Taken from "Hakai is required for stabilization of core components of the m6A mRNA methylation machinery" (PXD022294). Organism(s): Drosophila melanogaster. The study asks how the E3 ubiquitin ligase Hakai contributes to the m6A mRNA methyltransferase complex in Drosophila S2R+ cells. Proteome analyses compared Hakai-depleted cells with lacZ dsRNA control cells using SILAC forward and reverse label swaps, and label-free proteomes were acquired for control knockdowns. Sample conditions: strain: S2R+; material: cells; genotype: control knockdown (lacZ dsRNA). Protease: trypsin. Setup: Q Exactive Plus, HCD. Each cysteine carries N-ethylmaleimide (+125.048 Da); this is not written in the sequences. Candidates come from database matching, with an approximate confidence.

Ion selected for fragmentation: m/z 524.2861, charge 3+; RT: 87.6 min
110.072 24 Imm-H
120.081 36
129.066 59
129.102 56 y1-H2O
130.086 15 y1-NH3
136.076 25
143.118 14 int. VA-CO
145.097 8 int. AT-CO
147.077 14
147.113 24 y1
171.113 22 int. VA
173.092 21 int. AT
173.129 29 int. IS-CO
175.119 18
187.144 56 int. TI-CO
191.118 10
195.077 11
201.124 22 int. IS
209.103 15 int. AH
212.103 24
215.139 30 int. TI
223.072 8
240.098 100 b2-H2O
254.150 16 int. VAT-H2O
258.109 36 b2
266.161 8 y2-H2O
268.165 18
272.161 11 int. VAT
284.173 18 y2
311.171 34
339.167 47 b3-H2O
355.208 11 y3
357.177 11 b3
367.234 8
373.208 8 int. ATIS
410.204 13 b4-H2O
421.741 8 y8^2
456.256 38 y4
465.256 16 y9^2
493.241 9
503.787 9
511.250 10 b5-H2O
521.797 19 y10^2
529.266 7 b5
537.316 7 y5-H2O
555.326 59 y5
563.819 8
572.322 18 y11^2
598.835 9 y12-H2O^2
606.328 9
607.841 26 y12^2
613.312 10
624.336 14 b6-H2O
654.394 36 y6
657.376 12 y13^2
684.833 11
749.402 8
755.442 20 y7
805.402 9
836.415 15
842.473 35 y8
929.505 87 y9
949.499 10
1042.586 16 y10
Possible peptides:
  EQVATISSTVVTAHK, firm, 99%
Modified residues: none | Mass error: +0.1 ppm | Matched intensity: 74% | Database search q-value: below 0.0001 | Source protein: Nuclear pore membrane glycoprotein 210 (Gp210, A1Z6H7) | Position in protein: 1108-1122 | Taxon: Drosophila melanogaster | Residues the ladder does not order: E1-Q2